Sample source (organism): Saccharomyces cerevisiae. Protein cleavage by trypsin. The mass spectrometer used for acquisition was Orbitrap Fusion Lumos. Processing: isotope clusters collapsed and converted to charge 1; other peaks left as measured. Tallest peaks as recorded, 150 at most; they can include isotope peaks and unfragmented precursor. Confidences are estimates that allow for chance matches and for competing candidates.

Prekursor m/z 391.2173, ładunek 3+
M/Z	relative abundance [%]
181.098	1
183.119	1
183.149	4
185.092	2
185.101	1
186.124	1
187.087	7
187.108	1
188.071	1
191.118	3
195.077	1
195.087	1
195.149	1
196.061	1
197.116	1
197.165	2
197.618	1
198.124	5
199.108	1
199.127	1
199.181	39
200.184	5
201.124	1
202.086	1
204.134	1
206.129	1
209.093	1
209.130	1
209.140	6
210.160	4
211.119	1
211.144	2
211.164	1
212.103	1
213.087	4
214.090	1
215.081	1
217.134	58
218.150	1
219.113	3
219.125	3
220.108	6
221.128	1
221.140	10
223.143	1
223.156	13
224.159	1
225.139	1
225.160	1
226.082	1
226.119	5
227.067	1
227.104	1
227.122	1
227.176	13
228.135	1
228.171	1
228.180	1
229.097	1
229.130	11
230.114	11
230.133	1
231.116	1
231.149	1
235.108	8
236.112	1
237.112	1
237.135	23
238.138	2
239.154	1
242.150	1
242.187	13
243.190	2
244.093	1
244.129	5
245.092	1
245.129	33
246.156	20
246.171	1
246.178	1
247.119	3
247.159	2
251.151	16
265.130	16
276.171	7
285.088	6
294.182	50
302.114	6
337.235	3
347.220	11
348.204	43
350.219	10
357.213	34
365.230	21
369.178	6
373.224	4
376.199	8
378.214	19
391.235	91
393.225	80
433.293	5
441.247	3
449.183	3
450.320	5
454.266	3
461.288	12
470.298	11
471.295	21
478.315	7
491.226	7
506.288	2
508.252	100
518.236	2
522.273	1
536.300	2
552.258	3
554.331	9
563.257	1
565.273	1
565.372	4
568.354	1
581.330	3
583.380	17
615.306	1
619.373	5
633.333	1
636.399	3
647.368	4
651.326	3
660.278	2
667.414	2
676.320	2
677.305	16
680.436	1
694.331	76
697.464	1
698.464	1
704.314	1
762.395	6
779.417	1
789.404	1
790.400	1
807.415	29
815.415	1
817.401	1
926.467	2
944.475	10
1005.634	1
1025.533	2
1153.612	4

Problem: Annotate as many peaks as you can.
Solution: 183.119 -> b3(2+) | 191.118 -> internal FA-CO | 197.116 -> y3(2+) | 197.618 -> y3(2+) 13C | 209.140 -> internal VH-CO | 210.160 -> b2-H2O | 211.144 -> b2-NH3 | 211.164 -> b2-H2O 13C | 219.113 -> internal FA | 223.156 -> internal HI-CO | 224.159 -> internal HI-CO 13C | 225.160 -> internal HI-CO 13C2 | 228.171 -> b2 | 229.130 -> y2-NH3 | 230.133 -> y2-NH3 13C | 231.149 -> b4-NH3(2+) | 237.135 -> internal VH | 238.138 -> internal VH 13C | 246.156 -> y2 | 251.151 -> internal HI | 302.114 -> internal WD | 337.235 -> a3 | 347.220 -> b3-H2O | 348.204 -> b3-NH3 | 350.219 -> internal VHI | 365.230 -> b3 | 376.199 -> y3-NH3 | 393.225 -> y3 | 449.183 -> internal WDF | 450.320 -> a4 | 461.288 -> b4-NH3 | 478.315 -> b4 | 491.226 -> y4-NH3 | 508.252 -> y4 | 522.273 -> y8(2+) | 536.300 -> internal VHIW | 552.258 -> internal HIWD | 647.368 -> b5-NH3 | 676.320 -> y5-H2O | 677.305 -> y5-NH3 | 694.331 -> y5 | 762.395 -> b6-NH3 | 779.417 -> b6 | 789.404 -> y6-H2O | 807.415 -> y6 | 926.467 -> y7-H2O | 944.475 -> y7 | 1025.533 -> y8-H2O

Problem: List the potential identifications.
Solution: KVHIWDFAR
Confidence: 99%

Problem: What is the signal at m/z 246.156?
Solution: The peak at m/z 246.156 is assigned to y2, which represents the last 2 residues (AR), charge 1+.